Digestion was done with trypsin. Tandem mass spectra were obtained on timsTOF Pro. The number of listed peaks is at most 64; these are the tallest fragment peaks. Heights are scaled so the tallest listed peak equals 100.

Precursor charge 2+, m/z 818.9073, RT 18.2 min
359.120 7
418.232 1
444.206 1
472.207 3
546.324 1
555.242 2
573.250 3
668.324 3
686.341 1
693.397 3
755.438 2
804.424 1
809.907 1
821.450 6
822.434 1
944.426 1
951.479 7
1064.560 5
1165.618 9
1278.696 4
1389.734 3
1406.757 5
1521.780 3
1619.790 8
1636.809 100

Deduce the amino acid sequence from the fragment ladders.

Precursor (2+) at m/z 818.9073: neutral mass 1635.800 Da.

y ladder (C-terminus first), start = water + proton (19.018):
y ion 418.232: +399.214 = unidentified residues
y ion 546.324: +128.092 = K
y ion 693.397: +147.073 = F
y ion 822.434: +129.037 = E
y ion 951.479: +129.045 = E
y ion 1064.560: +113.081 = L/I
y ion 1165.618: +101.058 = T
y ion 1278.696: +113.078 = L/I
y ion 1406.757: +128.061 = Q
y ion 1521.780: +115.023 = D
MH+ - last y ion: 115.03 = D

Take a proton (1.007) as the start and read the b series from the N-terminus:
b ion 359.120: +358.113 = unidentified residues
b ion 472.207: +113.087 = L/I
b ion 573.250: +101.043 = T
b ion 686.341: +113.091 = L/I
b ion 944.426: +258.085 = maybe E + E

Reading, N- to C-terminus: DDQLTLEEFK<399.214> (unresolved stretches are given as masses). Each L may be isoleucine.

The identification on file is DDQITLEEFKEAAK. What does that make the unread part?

399.214 = EAAK (calculated 399.212)
Total: 1635.799 Da calculated, 1635.800 Da from the precursor.

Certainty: near certain
Peak annotations: y(4)+ (418.232), y(5)+ (546.324), y(6)+ (693.397), y(7)+ (822.434), y(8)+ (951.479), y(9)+ (1064.560), y(10)+ (1165.618), y(11)+ (1278.696), y(12)+ (1406.757), y(13)+ (1521.780), b(3)+ (359.120), b(4)+ (472.207), b(5)+ (573.250), b(6)+ (686.341), b(8)+ (944.426), y(7)-H2O+ (804.424), y(12)-NH3+ (1389.734), b(5)-H2O+ (555.242), b(6)-H2O+ (668.324), a(4)+ (444.206), prec-H2O++ (809.907), prec+ (1636.809)